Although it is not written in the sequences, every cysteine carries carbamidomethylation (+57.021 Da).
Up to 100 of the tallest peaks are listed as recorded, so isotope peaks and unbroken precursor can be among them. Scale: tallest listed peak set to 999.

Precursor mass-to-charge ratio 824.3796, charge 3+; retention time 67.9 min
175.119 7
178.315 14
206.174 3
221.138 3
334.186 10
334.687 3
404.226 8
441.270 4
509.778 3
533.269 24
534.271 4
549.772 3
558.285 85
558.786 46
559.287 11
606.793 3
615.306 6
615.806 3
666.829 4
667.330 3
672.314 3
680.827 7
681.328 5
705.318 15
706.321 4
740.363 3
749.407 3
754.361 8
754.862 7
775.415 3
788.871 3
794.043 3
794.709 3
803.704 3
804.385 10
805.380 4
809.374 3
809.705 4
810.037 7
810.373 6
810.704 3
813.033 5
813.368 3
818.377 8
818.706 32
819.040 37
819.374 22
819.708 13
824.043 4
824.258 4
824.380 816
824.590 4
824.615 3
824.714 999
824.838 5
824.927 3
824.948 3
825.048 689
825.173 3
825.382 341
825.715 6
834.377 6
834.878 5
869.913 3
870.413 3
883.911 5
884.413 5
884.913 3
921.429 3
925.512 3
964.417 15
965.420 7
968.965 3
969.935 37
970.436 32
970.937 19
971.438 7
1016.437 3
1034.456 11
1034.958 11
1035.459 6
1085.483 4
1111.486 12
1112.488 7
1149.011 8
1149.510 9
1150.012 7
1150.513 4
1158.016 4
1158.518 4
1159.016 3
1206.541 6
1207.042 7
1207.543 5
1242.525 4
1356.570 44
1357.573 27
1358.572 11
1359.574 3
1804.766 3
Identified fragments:
- 175.119: y1
- 221.138: b3^2
- 334.186: b5^2
- 334.687: b5^2 iso1
- 404.226: y3
- 441.270: b3
- 533.269: y4
- 534.271: y4 iso1
- 549.772: b9-NH3^2
- 558.285: b9^2
- 558.786: b9^2 iso1
- 559.287: b9^2 iso2
- 606.793: b10-NH3^2
- 615.306: b10^2
- 615.806: b10^2 iso1
- 672.314: b11-NH3^2
- 680.827: b11^2
- 681.328: b11^2 iso1
- 705.318: y6
- 706.321: y6 iso1
- 749.407: b6-NH3
- 754.361: b12^2
- 754.862: b12^2 iso1
- 804.385: y7
- 818.377: prec-H2O^3
- 818.706: prec-NH3^3
- 819.040: prec-NH3^3 iso1
- 819.374: prec-NH3^3 iso2
- 819.708: prec-NH3^3 iso3
- 824.380: prec^3
- 824.714: prec^3 iso1
- 834.377: b13^2
- 834.878: b13^2 iso1
- 883.911: b14^2
- 884.413: b14^2 iso1
- 884.913: b14^2 iso2
- 964.417: y8
- 965.420: y8 iso1
- 969.935: b16^2
- 970.436: b16^2 iso1
- 970.937: b16^2 iso2
- 971.438: b16^2 iso3
- 1034.456: b17^2
- 1034.958: b17^2 iso1
- 1035.459: b17^2 iso2
- 1085.483: y18-NH3^2
- 1111.486: y9
- 1112.488: y9 iso1
- 1149.011: b19^2
- 1149.510: b19^2 iso1
- 1150.012: b19^2 iso2
- 1150.513: b19^2 iso3
- 1158.016: y19^2
- 1158.518: y19^2 iso1
- 1159.016: y19^2 iso2
- 1242.525: y10
- 1356.570: y11
- 1357.573: y11 iso1
- 1358.572: y11 iso2
- 1359.574: y11 iso3
- 1804.766: y15
Best candidate: RQRPEVFSDNMFCVGDETQR
Match probability: 99%
Molecular formula: C102H159N33O35S2
Calculated monoisotopic mass: 2470.1118 Da
Mass error: +2.1 ppm
Explained intensity: 68%
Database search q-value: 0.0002
Source protein: Complement C1r subcomponent-like protein (C1RL, Q9NZP8)
Position in protein: 409-428
Order not fixed by the main ion series: Q2-R3, P4-E5, V6-D9, G15-D16, T18-Q19

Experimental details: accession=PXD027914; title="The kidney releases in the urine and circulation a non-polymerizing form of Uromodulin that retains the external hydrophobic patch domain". The sample under study is from Homo sapiens. The sample: method: Orbitrap Fusion Lumos, trypsin digest, EThcD. Digestion enzyme: trypsin. The peptide ions were fragmented by HCD.